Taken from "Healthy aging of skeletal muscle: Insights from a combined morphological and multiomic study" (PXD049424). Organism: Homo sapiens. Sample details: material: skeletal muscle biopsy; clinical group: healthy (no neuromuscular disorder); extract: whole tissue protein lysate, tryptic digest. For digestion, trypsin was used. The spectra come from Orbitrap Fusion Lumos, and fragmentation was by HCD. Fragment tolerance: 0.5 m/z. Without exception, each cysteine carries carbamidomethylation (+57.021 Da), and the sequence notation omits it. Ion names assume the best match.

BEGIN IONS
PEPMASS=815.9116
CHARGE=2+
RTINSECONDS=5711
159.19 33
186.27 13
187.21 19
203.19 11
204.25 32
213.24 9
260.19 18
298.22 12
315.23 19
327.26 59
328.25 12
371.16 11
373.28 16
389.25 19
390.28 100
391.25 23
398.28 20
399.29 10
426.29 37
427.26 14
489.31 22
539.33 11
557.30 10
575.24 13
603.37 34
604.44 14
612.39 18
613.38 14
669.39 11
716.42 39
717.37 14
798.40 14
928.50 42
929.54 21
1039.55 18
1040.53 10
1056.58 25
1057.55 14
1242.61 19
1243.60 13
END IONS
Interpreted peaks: 204.25 is y2 +GK | 390.28 is y3 +W | 489.31 is y4 +V | 603.37 is y5 +N | 716.42 is y6 +L | 928.50 is y8 +LV | 1056.58 is y9 +Q | 1242.61 is y10 +W | 203.19 is b2 +SD | 260.19 is b3 +G | 389.25 is b4 +E | 575.24 is b5 +W | 187.21 is y2-NH3 | 373.28 is y3-NH3 | 1039.55 is y9-NH3 | 371.16 is b4-H2O | 557.30 is b5-H2O | 798.40 is b7-H2O or y7-NH3 | 159.19 is Imm-W | 391.25 is y3 isotope | 604.44 is y5 isotope | 717.37 is y6 isotope | 929.54 is y8 isotope | 1040.53 is y9-NH3 isotope | 1057.55 is y9 isotope | 1243.60 is y10 isotope
First choice: SDGEWQLVLNVWGK [confident, 99%]
Monoisotopic mass: 1629.8151 Da
Intensity explained: 70%
Bond coverage: 10 of 13
Protein's organism: Homo sapiens
Specificity: one end was not made by the enzyme
Order not shown by the fragments: S1-D2, L7-V8, G13-K14